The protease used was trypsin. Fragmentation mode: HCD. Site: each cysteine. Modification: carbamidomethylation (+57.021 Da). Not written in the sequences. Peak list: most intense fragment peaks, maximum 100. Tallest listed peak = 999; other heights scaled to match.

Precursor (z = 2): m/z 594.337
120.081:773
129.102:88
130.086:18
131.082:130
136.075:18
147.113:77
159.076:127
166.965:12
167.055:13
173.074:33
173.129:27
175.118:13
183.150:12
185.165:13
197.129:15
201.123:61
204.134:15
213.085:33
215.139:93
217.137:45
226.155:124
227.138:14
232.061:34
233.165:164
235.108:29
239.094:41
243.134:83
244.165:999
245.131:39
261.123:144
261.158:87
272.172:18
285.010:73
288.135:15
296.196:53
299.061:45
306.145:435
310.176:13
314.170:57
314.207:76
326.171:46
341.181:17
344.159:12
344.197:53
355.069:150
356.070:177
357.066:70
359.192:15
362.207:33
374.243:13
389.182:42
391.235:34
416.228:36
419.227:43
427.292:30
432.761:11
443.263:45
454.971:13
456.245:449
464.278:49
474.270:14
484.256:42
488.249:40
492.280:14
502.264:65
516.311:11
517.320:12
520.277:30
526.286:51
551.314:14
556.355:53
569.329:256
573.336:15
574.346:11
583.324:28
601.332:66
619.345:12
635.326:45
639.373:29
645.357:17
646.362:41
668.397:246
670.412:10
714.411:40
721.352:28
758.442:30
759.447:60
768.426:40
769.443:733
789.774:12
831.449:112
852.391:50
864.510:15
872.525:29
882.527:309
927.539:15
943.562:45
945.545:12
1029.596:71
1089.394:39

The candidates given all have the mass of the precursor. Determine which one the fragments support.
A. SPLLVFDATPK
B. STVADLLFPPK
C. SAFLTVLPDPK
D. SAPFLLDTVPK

SAFLTVLPDPK (C). The number of matched b and y ions is 2 for A, 3 for B, 14 for C and 4 for D.

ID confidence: 99%
Fragment ions: 147.113 = y1 | 244.165 = y2 | 359.192 = y3 | 456.245 = y4 | 569.329 = y5 | 668.397 = y6 | 769.443 = y7 | 882.527 = y8 | 1029.596 = y9 | 159.076 = b2 | 306.145 = b3 | 419.227 = b4 | 520.277 = b5 | 619.345 = b6 | 129.102 = y1-H2O | 130.086 = y1-NH3 | 226.155 = y2-H2O | 227.138 = y2-NH3 | 341.181 = y3-H2O | 551.314 = y5-H2O | 864.510 = y8-H2O | 432.761 = y8-H2O++ | 288.135 = b3-H2O | 502.264 = b5-H2O | 601.332 = b6-H2O | 714.411 = b7-H2O | 131.082 = a2 | 391.235 = a4 | 492.280 = a5 | 173.129 = internal-TV-CO | 197.129 = internal-LT-H2O | 201.123 = internal-TV | 213.085 = internal-PD | 215.139 = internal-LT | 233.165 = internal-FL-CO | 261.158 = internal-FL | 296.196 = internal-LTV-H2O | 314.207 = internal-LTV | 326.171 = internal-LPD | 344.197 = internal-FLT-H2O | 362.207 = internal-FLT | 427.292 = internal-LTVL | 120.081 = Imm-F